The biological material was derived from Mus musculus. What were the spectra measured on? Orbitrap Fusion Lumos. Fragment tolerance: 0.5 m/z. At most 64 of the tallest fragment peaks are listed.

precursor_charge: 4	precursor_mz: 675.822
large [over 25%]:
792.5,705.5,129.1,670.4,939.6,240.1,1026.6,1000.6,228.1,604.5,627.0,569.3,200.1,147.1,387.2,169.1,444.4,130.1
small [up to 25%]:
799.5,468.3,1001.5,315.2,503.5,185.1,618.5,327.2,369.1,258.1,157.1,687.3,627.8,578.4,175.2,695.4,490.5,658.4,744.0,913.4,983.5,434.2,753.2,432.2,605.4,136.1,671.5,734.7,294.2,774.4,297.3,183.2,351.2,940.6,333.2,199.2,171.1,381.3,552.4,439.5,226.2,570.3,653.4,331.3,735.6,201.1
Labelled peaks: 147.1 -> y1 +K | 294.2 -> y2 +F | 381.3 -> y3 +S | 468.3 -> y4 +S | 569.3 -> y5 +T | 670.4 -> y6 +T | 799.5 -> y7 +E | 913.4 -> y8 +N | 1000.6 -> y9 +S | 258.1 -> b2 +EK | 387.2 -> b3 +E | 129.1 -> y1-H2O | 983.5 -> y9-NH3 | 240.1 -> b2-H2O | 695.4 -> b6-H2O | 744.0 -> b13-H2O^2 | 792.5 -> b14-H2O^2 or b7-H2O | 570.3 -> y5 isotope | 671.5 -> y6 isotope | 1001.5 -> y9 isotope
Rank 1: EKEPTKPLESPTS[Phospho]PVSNETTSSFK
Probability: 0.55
Could also be: EKEPTKPLES[Phospho]PTSPVSNETTSSFK [0.25]; EKEPTKPLESPT[Phospho]SPVSNETTSSFK [0.10]
The peaks do not settle the modification site.
Source protein: A-kinase anchor protein 12 (Akap12, Q9WTQ5)
Taxon: Mus musculus